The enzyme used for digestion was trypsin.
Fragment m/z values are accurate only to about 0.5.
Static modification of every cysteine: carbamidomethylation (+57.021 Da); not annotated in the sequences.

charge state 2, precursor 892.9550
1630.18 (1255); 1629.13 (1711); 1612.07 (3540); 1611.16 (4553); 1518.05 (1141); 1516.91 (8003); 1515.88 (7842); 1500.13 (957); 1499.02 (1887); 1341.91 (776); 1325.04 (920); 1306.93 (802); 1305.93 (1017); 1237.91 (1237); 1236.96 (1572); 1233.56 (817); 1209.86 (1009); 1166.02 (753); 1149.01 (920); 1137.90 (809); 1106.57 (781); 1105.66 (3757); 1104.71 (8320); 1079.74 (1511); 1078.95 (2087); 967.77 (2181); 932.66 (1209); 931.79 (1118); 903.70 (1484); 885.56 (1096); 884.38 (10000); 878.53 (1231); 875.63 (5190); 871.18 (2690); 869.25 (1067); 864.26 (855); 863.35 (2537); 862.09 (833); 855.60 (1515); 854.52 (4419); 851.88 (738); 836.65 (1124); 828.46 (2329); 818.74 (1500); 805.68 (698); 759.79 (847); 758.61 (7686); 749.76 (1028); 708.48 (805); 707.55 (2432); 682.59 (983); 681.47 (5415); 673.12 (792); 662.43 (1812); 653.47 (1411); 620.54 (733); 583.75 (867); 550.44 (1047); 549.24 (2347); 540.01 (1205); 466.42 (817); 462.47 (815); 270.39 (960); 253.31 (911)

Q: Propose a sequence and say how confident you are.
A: IRPGQEHLFSASTGER
Match confidence: 99%
Alternatives: nothing close

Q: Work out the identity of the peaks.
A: 253.31 = b2-NH3; 270.39 = b2; 462.47 = y4; 466.42 = b8(2+); 540.01 = b9(2+); 549.24 = y5; 583.75 = b10(2+); 620.54 = y6; 681.47 = b6; 682.59 = b6 iso1; 707.55 = y7; 708.48 = y7 iso1; 758.61 = y14(2+); 818.74 = b7; 836.65 = y15(2+) or y8-H2O; 854.52 = y8; 855.60 = y8 iso1; 884.38 = precursor-H2O(2+); 903.70 = a8; 931.79 = b8; 967.77 = y9; 1078.95 = b9; 1104.71 = y10; 1105.66 = y10 iso1; 1166.02 = b10; 1233.56 = y11; 1236.96 = b11; 1237.91 = b11 iso1; 1305.93 = b12-H2O; 1306.93 = b12-H2O iso1; 1515.88 = y14; 1516.91 = y14 iso1; 1611.16 = b15; 1612.07 = b15 iso1

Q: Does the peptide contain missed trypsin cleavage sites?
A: There are none.

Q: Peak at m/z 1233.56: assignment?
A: The signal at m/z 1233.56 corresponds to y11, namely the last 11 residues (EHLFSASTGER), charge 1+.

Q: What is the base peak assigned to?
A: m/z: 884.38 | Ion: precursor-H2O(2+) | Description: the whole peptide after loss of water